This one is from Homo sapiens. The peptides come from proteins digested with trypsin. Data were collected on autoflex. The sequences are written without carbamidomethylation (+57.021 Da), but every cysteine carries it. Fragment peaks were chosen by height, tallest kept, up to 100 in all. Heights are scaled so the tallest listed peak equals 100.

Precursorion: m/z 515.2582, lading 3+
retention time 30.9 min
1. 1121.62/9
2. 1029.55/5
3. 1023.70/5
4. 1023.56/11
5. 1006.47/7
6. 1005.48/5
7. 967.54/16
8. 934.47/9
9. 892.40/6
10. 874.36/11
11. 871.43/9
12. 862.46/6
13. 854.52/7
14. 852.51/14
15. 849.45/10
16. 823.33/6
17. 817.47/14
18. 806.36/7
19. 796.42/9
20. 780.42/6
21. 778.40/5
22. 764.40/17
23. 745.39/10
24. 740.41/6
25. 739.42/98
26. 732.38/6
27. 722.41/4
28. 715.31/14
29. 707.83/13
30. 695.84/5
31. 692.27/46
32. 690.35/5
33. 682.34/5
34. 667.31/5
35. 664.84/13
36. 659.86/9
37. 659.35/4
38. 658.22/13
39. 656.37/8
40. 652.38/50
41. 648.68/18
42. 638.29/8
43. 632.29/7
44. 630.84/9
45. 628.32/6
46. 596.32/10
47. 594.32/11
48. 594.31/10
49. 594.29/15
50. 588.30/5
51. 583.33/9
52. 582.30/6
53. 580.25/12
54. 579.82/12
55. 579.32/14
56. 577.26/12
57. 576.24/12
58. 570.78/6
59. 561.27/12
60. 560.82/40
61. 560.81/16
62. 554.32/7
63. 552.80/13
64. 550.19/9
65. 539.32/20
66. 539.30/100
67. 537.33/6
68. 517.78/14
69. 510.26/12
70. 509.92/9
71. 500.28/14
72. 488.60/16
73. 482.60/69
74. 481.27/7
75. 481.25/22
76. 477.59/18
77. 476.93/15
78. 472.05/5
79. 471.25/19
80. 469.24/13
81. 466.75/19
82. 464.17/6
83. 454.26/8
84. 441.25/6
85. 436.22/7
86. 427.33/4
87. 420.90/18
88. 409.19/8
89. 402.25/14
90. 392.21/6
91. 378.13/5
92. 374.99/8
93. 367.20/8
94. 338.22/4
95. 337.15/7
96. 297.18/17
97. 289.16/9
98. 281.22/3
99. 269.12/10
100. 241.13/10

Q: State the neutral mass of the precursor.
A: The expression (m/z − 1.00728) × 3 evaluates to 1542.753 Da.

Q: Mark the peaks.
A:
289.16: y2 +NR
402.25: y3 +L
539.30: y4 +H
652.38: y5 +L
739.42: y6 +S
852.51: y7 +L
1023.56: y9 +GN
560.82: y10 2+ +P
596.32: y11 2+ +A
692.27: b7
892.40: b9 +LS
1005.48: b10 +L
628.32: b12 2+ +HL
722.41: y6-NH3
630.84: y12-H3PO4 2+
659.35: y13-H3PO4 2+
594.29: b7-H3PO4
454.26: b10-H3PO4 2+
579.32: b12-H3PO4 2+
482.60: precursor-H3PO4 3+

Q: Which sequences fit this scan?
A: {"KGS(+79.97)APGNLSLHLNR": "very strong"}

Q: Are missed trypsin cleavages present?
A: Missed cleavage count: 1; located after K1.

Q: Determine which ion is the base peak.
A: The ion at m/z 539.30 is y4, corresponding to the last 4 residues (HLNR), charge 1+.

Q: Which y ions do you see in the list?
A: y2, y3, y4, y5, y6, y7, y9, y10 and y11.